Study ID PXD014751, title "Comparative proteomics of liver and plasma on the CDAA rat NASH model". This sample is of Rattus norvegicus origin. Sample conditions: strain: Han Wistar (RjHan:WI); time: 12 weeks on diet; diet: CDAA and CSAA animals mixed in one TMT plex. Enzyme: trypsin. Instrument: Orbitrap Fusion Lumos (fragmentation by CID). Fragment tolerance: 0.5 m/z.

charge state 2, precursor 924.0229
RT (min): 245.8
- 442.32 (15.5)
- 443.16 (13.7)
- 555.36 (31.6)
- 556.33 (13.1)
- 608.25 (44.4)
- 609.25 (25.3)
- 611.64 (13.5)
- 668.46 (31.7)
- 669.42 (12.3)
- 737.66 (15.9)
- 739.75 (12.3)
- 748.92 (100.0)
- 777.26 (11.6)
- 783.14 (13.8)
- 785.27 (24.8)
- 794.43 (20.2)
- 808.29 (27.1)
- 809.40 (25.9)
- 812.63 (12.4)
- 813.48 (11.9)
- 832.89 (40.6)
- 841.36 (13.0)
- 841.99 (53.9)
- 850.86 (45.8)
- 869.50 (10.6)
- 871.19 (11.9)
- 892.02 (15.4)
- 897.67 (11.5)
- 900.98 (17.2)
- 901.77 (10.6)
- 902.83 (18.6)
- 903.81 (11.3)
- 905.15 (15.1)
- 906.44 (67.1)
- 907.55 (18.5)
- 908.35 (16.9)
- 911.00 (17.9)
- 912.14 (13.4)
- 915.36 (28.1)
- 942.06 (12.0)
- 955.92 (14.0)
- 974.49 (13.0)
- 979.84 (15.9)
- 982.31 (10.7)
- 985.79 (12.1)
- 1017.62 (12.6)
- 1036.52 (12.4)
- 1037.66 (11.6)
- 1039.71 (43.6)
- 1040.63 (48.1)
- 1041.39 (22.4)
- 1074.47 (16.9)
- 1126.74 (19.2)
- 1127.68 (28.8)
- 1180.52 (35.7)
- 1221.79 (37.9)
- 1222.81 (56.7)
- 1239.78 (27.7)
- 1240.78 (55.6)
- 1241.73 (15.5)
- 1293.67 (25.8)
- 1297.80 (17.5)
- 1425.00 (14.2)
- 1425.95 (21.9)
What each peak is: 608.25 is y6 | 808.29 is y8 +SI | 442.32 is b2 +(+229.16)-VL | 555.36 is b3 +I | 668.46 is b4 +L | 812.63 is b6 +GS | 869.50 is b7 +G | 1039.71 is b9 +GL | 1126.74 is b10 +S | 1239.78 is b11 +I | 794.43 is b6-18 | 1221.79 is b11-18 | 556.33 is b3 M+1 | 669.42 is b4 M+1
Best hit: (+229.16)-VLILGSGGLSIGQAGEF
Confidence: 99%
Modified residues: a TMT 6/10/11-plex tag on the N-terminus
Elemental formula: C81[13C]4H140N19[15N]O25
Cleavages seen: 8 of 16
Precursor neutral mass: 1846.031 Da
Specificity: one end was not made by the enzyme